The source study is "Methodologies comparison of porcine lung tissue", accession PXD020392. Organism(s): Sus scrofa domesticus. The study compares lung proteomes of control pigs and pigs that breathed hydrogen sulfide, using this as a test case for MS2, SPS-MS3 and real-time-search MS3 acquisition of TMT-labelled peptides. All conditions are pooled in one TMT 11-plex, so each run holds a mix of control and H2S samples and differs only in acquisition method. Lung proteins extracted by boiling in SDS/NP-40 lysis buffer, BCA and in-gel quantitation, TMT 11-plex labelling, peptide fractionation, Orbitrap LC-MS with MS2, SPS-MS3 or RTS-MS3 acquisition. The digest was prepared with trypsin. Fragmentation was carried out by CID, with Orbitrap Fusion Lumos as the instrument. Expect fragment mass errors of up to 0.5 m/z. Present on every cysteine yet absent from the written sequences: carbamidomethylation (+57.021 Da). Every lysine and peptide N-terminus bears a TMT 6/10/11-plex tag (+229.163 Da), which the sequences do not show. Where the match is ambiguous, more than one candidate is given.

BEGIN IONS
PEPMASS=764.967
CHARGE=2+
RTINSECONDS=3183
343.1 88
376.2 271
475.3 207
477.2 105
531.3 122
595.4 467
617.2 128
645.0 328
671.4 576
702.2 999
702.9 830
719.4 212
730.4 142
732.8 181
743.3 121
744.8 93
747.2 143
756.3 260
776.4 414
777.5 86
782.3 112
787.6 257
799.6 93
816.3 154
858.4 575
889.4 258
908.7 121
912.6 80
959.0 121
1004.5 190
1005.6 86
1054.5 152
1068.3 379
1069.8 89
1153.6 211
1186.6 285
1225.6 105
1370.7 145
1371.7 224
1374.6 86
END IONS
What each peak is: y4 (671.4), b5 (858.4), y8 (1186.6), y1 (376.2), b8 (1153.6), y2 (475.3), b7 (1054.5), b4 (730.4), b3 (617.2), y5 (799.6), b1 (343.1), y6 (912.6)
Proposed sequence: INCLQPVVK
How sure: 99%
Modifications: only the fixed ones | Monoisotopic mass: 1527.9213 Da | Matched intensity: 30% | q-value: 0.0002 | Measured neutral mass: 1527.919 Da